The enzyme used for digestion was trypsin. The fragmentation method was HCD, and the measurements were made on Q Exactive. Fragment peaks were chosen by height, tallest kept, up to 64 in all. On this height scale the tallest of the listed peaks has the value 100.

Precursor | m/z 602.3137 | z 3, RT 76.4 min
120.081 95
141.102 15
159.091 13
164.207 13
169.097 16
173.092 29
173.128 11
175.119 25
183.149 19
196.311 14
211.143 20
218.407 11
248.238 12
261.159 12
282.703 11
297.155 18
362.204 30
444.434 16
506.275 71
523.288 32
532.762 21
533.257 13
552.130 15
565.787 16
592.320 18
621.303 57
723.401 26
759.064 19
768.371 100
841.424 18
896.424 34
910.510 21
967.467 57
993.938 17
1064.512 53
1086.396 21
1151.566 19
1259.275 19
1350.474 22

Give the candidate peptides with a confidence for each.
PLTAGTLSPAQFDTMVR
Probability: 0.99

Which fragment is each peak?
175.119 y1, 506.275 y4, 621.303 y5, 768.371 y6, 896.424 y7, 967.467 y8, 1064.512 y9, 532.762 y9^2+, 211.143 b2, 523.288 b6-18, 723.401 b8-18, 183.149 a2, 141.102 PA-28 internal, 169.097 PA internal, 173.092 TA internal, 297.155 PAQ internal, 120.081 imm(F)

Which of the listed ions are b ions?
b2.

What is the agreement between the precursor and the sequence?
Calculated m/z: 602.3136; error: +0.2 ppm.

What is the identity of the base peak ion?
That's y6 at m/z 768.371, in other words the last 6 residues (FDTMVR), charge 1+.

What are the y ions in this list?
y1, y4, y5, y6, y7, y8 and y9.